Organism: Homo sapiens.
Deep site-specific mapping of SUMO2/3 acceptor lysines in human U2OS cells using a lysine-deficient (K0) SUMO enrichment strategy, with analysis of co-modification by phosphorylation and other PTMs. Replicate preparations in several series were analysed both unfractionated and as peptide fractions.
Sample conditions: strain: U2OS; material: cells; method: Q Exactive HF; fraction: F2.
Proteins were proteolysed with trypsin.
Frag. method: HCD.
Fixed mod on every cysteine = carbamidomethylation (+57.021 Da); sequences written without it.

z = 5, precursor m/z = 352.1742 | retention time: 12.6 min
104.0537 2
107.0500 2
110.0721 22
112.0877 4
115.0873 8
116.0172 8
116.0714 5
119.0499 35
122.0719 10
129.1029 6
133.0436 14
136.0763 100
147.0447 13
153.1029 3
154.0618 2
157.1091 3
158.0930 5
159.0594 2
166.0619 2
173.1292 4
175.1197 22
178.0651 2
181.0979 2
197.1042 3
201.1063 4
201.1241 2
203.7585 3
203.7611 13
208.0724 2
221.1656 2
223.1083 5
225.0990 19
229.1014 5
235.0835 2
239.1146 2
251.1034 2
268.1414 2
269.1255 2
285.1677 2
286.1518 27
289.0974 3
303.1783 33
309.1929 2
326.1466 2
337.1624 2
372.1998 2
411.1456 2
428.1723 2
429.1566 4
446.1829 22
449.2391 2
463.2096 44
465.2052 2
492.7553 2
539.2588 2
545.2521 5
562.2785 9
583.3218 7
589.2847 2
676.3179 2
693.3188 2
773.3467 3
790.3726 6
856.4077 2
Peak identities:
175.1197: y(1)
303.1783: y(2)
463.2096: y(3)
562.2785: y(4)
693.3188: y(5)
790.3726: y(6)
251.1034: b(2)
157.1091: y(1)-18
158.0930: y(1)-17
285.1677: y(2)-18
286.1518: y(2)-17
446.1829: y(3)-17
545.2521: y(4)-17
773.3467: y(6)-17
589.2847: b(10)-18^2
223.1083: a(2)
173.1292: internal-TV-28
197.1042: internal-SH-28
201.1063: internal-PM-28
201.1241: internal-TV
225.0990: internal-SH
229.1014: internal-PM
239.1146: internal-HT
289.0974: internal-CQ
326.1466: internal-SHT
104.0537: M immonium
110.0721: H immonium
112.0877: R-17 immonium
133.0436: C(cam) immonium
136.0763: Y immonium
Candidates, best first:
  YSHTVNHKPMVCQR [very high]
Share of listed intensity explained: 70% | Observed mass: 1755.835 Da | Residues the ladder does not order: Y1-S2, H3-K8